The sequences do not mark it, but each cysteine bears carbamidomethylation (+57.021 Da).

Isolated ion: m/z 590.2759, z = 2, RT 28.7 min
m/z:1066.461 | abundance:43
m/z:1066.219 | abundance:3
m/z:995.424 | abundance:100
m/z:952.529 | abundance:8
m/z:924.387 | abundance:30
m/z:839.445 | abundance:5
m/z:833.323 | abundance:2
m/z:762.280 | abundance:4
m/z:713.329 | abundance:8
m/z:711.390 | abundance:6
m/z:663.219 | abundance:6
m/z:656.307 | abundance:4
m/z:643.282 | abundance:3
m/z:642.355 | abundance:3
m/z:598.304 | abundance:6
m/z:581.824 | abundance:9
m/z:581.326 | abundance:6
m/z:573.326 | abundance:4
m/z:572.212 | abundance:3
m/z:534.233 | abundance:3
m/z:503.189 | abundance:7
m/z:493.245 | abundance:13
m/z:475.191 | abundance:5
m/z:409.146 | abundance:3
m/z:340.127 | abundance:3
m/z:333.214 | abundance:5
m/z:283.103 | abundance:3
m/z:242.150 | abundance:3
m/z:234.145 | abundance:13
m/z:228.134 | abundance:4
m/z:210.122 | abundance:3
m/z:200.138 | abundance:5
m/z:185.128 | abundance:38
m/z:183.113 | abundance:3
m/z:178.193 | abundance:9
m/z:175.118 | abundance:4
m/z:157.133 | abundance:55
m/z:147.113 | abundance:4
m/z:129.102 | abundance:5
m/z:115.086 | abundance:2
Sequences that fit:
  LAAN[-17.0265]GGGYCVSK (prob. 70%)
Peak labels: y1-18 129.102, y1 147.113, a2 157.133, b2 185.128, y2 234.145, int AN[-17.0265]GG 283.103, y3 333.214, y4 493.245, y5 656.307, y6 713.329, y9 924.387, y10 995.424, y11 1066.461

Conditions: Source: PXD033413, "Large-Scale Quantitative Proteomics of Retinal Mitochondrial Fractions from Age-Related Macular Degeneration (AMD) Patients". The specimen is from Homo sapiens. Experimental condition: material: retinal pigment epithelium, organelle-enriched fraction; clinical group: early AMD (Minnesota Grading System stage 2). Proteins were proteolysed with trypsin. MS used: Orbitrap Fusion Lumos.